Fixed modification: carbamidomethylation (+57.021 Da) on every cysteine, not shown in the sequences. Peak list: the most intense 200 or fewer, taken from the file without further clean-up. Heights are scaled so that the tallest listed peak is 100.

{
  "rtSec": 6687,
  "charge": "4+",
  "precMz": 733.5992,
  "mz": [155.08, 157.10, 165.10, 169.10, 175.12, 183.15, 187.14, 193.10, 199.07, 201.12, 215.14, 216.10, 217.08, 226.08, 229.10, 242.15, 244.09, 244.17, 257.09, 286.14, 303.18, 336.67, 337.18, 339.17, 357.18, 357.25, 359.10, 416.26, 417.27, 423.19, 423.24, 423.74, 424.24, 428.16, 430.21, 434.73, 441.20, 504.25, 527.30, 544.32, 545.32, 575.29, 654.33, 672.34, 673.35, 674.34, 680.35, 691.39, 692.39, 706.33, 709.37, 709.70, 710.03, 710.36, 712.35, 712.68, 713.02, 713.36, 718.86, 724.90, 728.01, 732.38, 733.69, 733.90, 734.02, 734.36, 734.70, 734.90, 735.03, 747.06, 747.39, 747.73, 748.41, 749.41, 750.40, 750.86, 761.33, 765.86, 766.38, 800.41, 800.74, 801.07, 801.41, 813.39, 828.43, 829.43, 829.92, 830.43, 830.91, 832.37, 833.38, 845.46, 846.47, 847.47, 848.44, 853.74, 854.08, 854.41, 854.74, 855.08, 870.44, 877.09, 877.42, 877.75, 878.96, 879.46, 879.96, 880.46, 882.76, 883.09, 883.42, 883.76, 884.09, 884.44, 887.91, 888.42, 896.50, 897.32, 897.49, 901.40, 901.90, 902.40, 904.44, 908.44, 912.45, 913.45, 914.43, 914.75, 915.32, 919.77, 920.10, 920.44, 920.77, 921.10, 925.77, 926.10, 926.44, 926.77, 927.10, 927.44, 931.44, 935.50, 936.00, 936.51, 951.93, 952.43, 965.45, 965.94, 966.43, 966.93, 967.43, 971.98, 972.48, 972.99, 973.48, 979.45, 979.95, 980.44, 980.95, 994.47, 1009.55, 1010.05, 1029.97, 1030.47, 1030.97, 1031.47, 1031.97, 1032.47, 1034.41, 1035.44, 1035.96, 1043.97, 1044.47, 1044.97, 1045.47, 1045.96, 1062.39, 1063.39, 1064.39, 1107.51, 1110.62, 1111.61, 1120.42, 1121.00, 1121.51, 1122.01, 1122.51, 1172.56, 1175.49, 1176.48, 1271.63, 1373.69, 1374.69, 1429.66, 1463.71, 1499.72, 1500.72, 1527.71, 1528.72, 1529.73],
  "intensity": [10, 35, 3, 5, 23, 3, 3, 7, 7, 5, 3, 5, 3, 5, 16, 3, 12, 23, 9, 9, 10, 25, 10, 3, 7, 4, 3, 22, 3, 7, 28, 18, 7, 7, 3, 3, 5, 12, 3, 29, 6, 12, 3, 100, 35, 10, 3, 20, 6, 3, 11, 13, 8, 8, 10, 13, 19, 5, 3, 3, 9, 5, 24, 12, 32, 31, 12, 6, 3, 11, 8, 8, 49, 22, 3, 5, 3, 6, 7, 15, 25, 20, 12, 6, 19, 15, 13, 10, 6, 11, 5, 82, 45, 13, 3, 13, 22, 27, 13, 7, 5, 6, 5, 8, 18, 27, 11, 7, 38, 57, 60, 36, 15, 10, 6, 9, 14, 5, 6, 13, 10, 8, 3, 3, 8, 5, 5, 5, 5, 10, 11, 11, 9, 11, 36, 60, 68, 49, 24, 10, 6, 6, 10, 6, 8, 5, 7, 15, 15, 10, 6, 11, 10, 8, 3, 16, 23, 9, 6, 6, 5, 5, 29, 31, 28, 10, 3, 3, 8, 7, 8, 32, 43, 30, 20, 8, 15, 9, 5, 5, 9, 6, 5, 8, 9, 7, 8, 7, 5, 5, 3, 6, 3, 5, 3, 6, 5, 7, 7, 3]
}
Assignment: no confident match

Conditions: Proteolysis was carried out with trypsin. These spectra were measured on Q Exactive.